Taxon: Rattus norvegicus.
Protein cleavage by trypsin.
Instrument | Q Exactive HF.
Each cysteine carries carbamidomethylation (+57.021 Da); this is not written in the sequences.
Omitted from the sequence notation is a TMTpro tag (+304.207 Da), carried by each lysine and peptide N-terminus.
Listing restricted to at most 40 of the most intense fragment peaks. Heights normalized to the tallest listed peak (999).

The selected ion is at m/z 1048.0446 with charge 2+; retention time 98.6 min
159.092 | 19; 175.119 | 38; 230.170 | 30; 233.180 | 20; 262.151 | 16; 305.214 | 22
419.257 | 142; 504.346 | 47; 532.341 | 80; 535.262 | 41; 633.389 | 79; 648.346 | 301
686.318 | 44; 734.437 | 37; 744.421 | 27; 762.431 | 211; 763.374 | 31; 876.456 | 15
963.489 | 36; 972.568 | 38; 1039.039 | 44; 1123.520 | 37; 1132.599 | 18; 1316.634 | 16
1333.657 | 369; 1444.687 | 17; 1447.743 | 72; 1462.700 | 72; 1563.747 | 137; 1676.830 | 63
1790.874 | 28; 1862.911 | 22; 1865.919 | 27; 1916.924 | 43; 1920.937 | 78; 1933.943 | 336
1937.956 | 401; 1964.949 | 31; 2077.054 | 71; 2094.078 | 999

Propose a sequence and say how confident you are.
NITEPLCSLDISWSR
How sure: 0.99
Alternative assignments: none close

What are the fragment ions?
imm W (159.092) | y1 (175.119) | y2 (262.151) | intact tag (305.214) | b1 (419.257) | a2 (504.346) | b2 (532.341) | y4 (535.262) | b3 (633.389) | y5 (648.346) | internal PLCSLD (686.318) | a4 (734.437) | b4-H2O (744.421) | b4 (762.431) | y6 (763.374) | y7 (876.456) | y8 (963.489) | b6 (972.568) | parent-H2O^2 (1039.039) | y9 (1123.520) | b7 (1132.599) | y11-NH3 (1316.634) | y11 (1333.657) | y12-H2O (1444.687) | b10 (1447.743) | y12 (1462.700) | y13 (1563.747) | y14 (1676.830)

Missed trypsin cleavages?
Zero.

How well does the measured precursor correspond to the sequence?
Calculated m/z: 1048.0443; error: +0.3 ppm.

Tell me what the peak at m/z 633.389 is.
That peak, m/z 633.389, is b3: the first 3 residues (NIT), charge 1+.

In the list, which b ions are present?
b1, b2, b3, b4, b6, b7 and b10.